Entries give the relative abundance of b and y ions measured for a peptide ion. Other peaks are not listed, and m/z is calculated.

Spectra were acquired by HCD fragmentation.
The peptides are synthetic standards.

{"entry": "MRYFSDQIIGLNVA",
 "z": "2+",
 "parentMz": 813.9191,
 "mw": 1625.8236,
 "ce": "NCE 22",
 "mass": [303.166, 473.272, 577.787, 586.356, 606.298, 662.840, 719.861, 769.395, 1041.482, 1154.566, 1211.588, 1324.672],
 "int": [7, 13, 9, 6, 22, 19, 47, 100, 17, 35, 9, 19],
 "ion": ["y3", "y5", "b9++", "y6", "b10++", "b11++", "b12++", "b13++", "b8", "b9", "b10", "b11"]}

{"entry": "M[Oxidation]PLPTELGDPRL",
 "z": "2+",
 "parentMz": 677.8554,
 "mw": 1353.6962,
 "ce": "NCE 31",
 "mass": [132.102, 245.095, 358.180, 385.256, 455.232, 499.269, 555.811, 556.280, 557.304, 670.388, 685.323, 798.407, 799.431, 900.479, 970.455, 997.531, 1110.615, 1207.668],
 "int": [1, 16, 22, 100, 1, 3, 1, 1, 1, 3, 1, 1, 2, 3, 6, 37, 3, 1],
 "ion": ["y1", "b2", "b3", "y3", "b4", "y9++", "y10++", "b5", "y5", "y6", "b6", "b7", "y7", "y8", "b9", "y9", "y10", "y11"]}

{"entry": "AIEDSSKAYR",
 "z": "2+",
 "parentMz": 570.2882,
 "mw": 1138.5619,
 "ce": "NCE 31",
 "mass": [175.119, 185.128, 312.677, 314.171, 338.182, 356.193, 409.219, 413.706, 429.198, 478.228, 516.230, 534.770, 537.314, 624.346, 711.378, 802.394, 826.405, 955.448, 965.457, 1068.532],
 "int": [6, 32, 1, 3, 4, 7, 11, 12, 3, 46, 1, 21, 7, 14, 27, 1, 42, 100, 2, 1],
 "ion": ["y1", "b2", "y5++", "b3", "y2", "y6++", "y3", "y7++", "b4", "y8++", "b5", "y9++", "y4", "y5", "y6", "b8", "y7", "y8", "b9", "y9"]}

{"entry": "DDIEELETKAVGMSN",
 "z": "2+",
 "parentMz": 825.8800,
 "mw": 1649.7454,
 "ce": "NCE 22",
 "mass": [133.061, 220.093, 231.061, 344.145, 351.133, 408.155, 473.188, 507.223, 578.260, 602.230, 650.817, 706.355, 715.314, 716.337, 759.853, 807.403, 844.357, 936.445, 945.405, 1049.530, 1073.500, 1144.537, 1178.572, 1243.605, 1300.627, 1307.615, 1431.667],
 "int": [24, 100, 4, 17, 12, 69, 17, 20, 9, 22, 18, 19, 23, 13, 19, 44, 23, 42, 19, 27, 7, 23, 21, 76, 18, 9, 19],
 "ion": ["y1", "y2", "b2", "b3", "y3", "y4", "b4", "y5", "y6", "b5", "b12++", "y7", "b6", "b13++", "b14++", "y8", "b7", "y9", "b8", "y10", "b9", "b10", "y11", "b11", "b12", "y12", "b13"]}

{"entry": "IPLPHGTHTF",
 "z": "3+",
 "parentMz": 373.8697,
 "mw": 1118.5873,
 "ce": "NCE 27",
 "mass": [166.086, 211.144, 267.134, 279.674, 350.164, 398.690, 404.193, 421.281, 427.238, 455.233, 503.759, 505.241, 562.262, 699.321, 796.374, 909.458],
 "int": [9, 40, 18, 1, 21, 100, 6, 1, 1, 12, 31, 3, 20, 15, 77, 3],
 "ion": ["y1", "b2", "y2", "b5++", "y6++", "y7++", "y3", "b4", "b8++", "y8++", "y9++", "y4", "y5", "y6", "y7", "y8"]}

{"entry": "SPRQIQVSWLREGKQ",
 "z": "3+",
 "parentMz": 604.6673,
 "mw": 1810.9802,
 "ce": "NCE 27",
 "mass": [147.076, 275.171, 291.672, 309.172, 332.193, 355.701, 365.714, 405.235, 448.751, 458.754, 461.235, 469.252, 502.270, 541.791, 551.804, 582.336, 598.333, 615.833, 617.337, 676.383, 710.394, 730.421, 740.905, 769.415, 809.463, 833.463, 896.495, 916.500, 1003.532, 1082.574, 1102.600],
 "int": [49, 3, 1, 1, 4, 24, 1, 10, 7, 6, 2, 3, 12, 1, 4, 9, 1, 2, 9, 5, 21, 13, 9, 9, 8, 100, 6, 15, 22, 2, 9],
 "ion": ["y1", "y2", "b5++", "y5++", "y3", "b6++", "y6++", "b7++", "b8++", "y7++", "y4", "b4", "y8++", "b9++", "y9++", "b5", "b10++", "y10++", "y5", "b11++", "b6", "y6", "b12++", "b13++", "b7", "b14++", "b8", "y7", "y8", "b9", "y9"]}

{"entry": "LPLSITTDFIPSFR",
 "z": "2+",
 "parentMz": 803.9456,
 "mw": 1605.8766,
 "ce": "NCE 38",
 "mass": [175.119, 211.144, 324.228, 409.219, 411.260, 506.272, 619.356, 766.425, 841.467, 881.452, 982.499, 1083.547, 1196.631, 1283.663, 1396.747, 1493.800],
 "int": [33, 93, 8, 5, 25, 73, 14, 79, 3, 21, 39, 100, 31, 73, 38, 4],
 "ion": ["y1", "b2", "b3", "y3", "b4", "y4", "y5", "y6", "b8", "y7", "y8", "y9", "y10", "y11", "y12", "y13"]}

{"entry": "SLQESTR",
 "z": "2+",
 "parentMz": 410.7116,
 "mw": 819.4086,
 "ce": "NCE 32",
 "mass": [175.119, 201.123, 276.167, 363.199, 492.241, 620.300],
 "int": [37, 26, 12, 33, 45, 100],
 "ion": ["y1", "b2", "y2", "y3", "y4", "y5"]}

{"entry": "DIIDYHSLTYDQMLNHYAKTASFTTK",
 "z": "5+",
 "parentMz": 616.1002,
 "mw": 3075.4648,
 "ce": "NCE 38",
 "mass": [147.113, 229.118, 248.160, 342.202, 349.208, 496.277, 538.277, 559.298, 583.309, 619.305, 620.293, 627.828, 654.346, 684.849, 741.391, 755.393, 806.911, 883.488, 928.454, 954.525, 957.468, 1117.589],
 "int": [65, 100, 60, 4, 50, 19, 5, 7, 41, 5, 5, 27, 27, 18, 23, 33, 19, 19, 12, 37, 6, 27],
 "ion": ["y1", "b2", "y2", "b3", "y3", "y4", "y14+++", "y10++", "y5", "y16+++", "b5", "y11++", "y6", "y12++", "y13++", "y7", "y14++", "y8", "y16++", "y9", "b8", "y10"]}

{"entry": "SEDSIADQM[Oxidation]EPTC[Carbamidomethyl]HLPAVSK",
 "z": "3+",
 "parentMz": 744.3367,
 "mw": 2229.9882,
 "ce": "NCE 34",
 "mass": [147.113, 217.082, 234.145, 251.155, 332.109, 333.213, 404.250, 419.141, 501.303, 555.292, 614.387, 693.331, 751.446, 814.874, 850.393, 906.935, 911.477, 1012.524, 1109.577, 1238.620, 1385.655],
 "int": [14, 94, 57, 3, 43, 23, 8, 32, 100, 19, 17, 12, 11, 13, 22, 3, 4, 4, 64, 12, 7],
 "ion": ["y1", "b2", "y2", "y5++", "b3", "y3", "y4", "b4", "y5", "y10++", "y6", "y12++", "y7", "y14++", "y15++", "y16++", "y8", "y9", "y10", "y11", "y12"]}